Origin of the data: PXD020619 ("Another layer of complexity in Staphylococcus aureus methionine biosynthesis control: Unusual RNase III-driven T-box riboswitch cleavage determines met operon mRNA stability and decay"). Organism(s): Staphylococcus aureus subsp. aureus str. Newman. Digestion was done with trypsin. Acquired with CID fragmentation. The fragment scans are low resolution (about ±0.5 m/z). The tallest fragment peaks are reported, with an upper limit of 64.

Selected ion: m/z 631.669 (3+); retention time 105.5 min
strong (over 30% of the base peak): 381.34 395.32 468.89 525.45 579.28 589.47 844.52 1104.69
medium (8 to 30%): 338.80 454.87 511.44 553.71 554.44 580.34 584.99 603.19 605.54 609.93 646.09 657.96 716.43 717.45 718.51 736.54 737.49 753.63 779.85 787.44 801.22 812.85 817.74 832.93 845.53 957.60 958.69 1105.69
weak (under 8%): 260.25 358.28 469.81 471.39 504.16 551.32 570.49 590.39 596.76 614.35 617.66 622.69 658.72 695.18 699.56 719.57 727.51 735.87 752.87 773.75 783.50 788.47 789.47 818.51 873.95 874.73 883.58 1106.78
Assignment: M[+15.9949]PNT[-18.0106]HPLFIGAIVDEIK
Assignment confidence: low
Not ruled out: MPNT[-18.0106]H[+15.9949]PLFIGAIVDEIK [very low]
Localization is not certain.
Precursor neutral mass: 1891.985 Da
Marked peaks (best match):
260.25: y2
338.80: b6^2
395.32: b7^2
468.89: b8^2
504.16: y4
525.45: b9^2
553.71: b10^2
579.28: b5
580.34: b5 13C
589.47: b11^2
646.09: b12^2
657.96: y12^2
716.43: y6
717.45: y13-18^2
752.87: b14^2
787.44: y7
788.47: y7 13C
789.47: b7
817.74: b15^2
844.52: y8
845.53: y8 13C
957.60: y9
958.69: y9 13C
1104.69: y10
1105.69: y10 13C